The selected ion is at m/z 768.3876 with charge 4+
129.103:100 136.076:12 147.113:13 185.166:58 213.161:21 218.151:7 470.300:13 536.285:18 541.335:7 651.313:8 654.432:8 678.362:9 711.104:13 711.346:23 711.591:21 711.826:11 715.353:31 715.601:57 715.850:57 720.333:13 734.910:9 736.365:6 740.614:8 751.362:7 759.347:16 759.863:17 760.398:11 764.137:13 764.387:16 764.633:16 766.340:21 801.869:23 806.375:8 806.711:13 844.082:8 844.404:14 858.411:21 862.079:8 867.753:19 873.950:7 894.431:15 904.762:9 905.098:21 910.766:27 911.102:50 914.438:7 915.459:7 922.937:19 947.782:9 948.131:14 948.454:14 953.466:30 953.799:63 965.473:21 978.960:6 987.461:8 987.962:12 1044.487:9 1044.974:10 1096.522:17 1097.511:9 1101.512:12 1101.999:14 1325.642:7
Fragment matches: 129.103 y1-H2O, 136.076 Imm-Y, 147.113 y1, 185.166 a2, 213.161 b2, 218.151 y2, 470.300 b4, 536.285 y5, 541.335 b5, 651.313 y6, 654.432 b6, 678.362 b12^2, 711.826 y13-NH3^2, 715.353 y25^4, 715.601 y25^4 iso1, 715.850 y25^4 iso2, 720.333 y13^2, 734.910 b13^2, 764.137 precursor-NH3^4, 764.387 precursor-NH3^4 iso1, 764.633 precursor-NH3^4 iso2, 766.340 y7, 801.869 y14^2, 806.375 y21^3, 806.711 y21^3 iso1, 844.082 y22^3, 858.411 y15^2, 867.753 y23^3, 894.431 y8, 910.766 y24^3, 911.102 y24^3 iso1, 915.459 b16-NH3^2, 922.937 y16^2, 948.454 y9-NH3, 953.466 y25^3, 953.799 y25^3 iso1, 965.473 y9, 987.461 y17^2, 987.962 y17^2 iso1, 1044.487 y18^2, 1096.522 y10, 1101.512 y19^2, 1325.642 y12
Best candidate: LVKEALSKNNEELYNTQMAKDDFGNAK [99%]
Mods: none
Calculated monoisotopic mass: 3069.5077 Da
Precursor mass error: +4.4 ppm
Share of listed intensity explained: 79%
Bonds covered: 21 of 26
Protein's organism: Methanococcus maripaludis
Precursor neutral mass: 3069.521 Da

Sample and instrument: Species in the dataset: Nitratidesulfovibrio vulgaris str. Hildenborough and Methanococcus maripaludis S2. Experimental condition: material: whole cells; medium: CCMA medium, anaerobic, 37 °C; time: stationary phase. The proteins were cleaved with trypsin. Mass spectrometer: Orbitrap Exploris 480. Fragmentation method: HCD.